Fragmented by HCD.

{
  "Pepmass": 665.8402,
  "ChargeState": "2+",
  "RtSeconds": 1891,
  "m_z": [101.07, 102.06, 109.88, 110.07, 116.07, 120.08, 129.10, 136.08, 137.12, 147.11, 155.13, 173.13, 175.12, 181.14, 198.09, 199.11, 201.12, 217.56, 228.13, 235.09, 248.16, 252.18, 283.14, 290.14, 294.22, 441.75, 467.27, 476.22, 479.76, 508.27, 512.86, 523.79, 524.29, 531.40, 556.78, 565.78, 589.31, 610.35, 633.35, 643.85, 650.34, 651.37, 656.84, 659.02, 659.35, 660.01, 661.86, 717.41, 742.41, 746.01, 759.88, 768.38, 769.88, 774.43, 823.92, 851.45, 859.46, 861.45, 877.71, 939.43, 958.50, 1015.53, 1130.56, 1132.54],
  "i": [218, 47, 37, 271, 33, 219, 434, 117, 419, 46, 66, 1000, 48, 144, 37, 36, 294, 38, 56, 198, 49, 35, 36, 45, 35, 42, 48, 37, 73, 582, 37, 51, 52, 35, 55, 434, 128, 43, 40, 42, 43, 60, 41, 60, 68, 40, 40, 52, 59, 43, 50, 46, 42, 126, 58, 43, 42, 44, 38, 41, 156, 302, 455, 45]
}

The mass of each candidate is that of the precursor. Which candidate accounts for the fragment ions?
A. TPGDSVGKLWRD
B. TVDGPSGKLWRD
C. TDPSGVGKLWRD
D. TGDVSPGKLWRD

Option B. b and y ions matched in the spectrum: 6 for A, 13 for B, 5 for C and 7 for D.

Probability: 0.99
Explained peaks: a2 at 173.13, b2 at 201.12, y2 at 290.14, y3 at 476.22, y8²⁺ at 479.76, y9²⁺ at 508.27, y10-H2O²⁺ at 556.78, y10²⁺ at 565.78, y4 at 589.31, p-H2O²⁺ at 656.84, y5 at 717.41, y6 at 774.43, y7 at 861.45, y8 at 958.50, y9 at 1015.53, y10 at 1130.56